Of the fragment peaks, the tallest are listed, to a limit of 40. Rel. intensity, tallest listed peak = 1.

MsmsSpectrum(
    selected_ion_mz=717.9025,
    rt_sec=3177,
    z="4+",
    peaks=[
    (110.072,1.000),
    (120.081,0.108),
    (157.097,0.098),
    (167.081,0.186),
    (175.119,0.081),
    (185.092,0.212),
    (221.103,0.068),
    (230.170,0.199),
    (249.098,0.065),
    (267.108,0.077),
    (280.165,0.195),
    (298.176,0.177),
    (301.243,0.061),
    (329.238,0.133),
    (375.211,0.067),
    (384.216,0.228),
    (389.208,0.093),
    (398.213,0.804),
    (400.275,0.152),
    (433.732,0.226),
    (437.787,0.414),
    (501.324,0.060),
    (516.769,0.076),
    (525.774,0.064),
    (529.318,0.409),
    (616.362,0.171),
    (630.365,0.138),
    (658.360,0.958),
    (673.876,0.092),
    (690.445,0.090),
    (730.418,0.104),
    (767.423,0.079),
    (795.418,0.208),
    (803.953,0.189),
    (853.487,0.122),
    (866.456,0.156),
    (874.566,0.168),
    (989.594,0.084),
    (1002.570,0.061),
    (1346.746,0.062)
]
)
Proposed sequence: (tmt)-VAEEHAPSIVFIDEIDAIGTK(tmt)R
Probability correct: 99%
Formula: C123[13C]8H212N30[15N]2O39
Precursor error: +0.4 ppm
Cleavages seen: 16 of 21
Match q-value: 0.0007
From protein: 26S proteasome regulatory subunit 4 (Psmc1, P62192)
Precursor neutral mass: 2867.581 Da
Order not shown by the fragments: P7-S8, E14-I15, A17-I18, G19-K21
Annotated peaks: imm H (110.07), imm F (120.08), internal PS-28 (157.10), internal PS-18 (167.08), y1 (175.12), internal PS (185.09), intact tag (230.17), internal EH-18 (249.10), internal EH (267.11), internal PSI-18 (280.17), internal PSI (298.18), a1 (301.24), b1 (329.24), b5-18^2 (389.21), b5^2 (398.21), b2 (400.28), b6^2 (433.73), y6^2 (437.79), a3 (501.32), b8-18^2 (516.77), b8^2 (525.77), b3 (529.32), y9^2 (616.36), a4 (630.37), b4 (658.36), y10^2 (673.88), y4 (690.45), y11^2 (730.42), a5 (767.42), b5 (795.42), y12^2 (803.95), y13^2 (853.49), b6 (866.46), y6 (874.57), y7 (989.59), y10 (1346.75)

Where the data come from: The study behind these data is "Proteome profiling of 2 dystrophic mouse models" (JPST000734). Organism(s): Mus musculus. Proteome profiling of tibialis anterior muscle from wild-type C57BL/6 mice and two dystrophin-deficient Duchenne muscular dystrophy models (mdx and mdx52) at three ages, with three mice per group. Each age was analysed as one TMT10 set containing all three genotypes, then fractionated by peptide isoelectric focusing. Conditions of this sample: strain: C57BL/6 background; material: tibialis anterior muscle; health: mixed: healthy and Duchenne muscular dystrophy models; multiplexed genotypes: wild type, mdx, mdx52 (3 mice each); fraction: IEF fraction 50. Enzyme: trypsin. Run on Q Exactive, fragmented with HCD.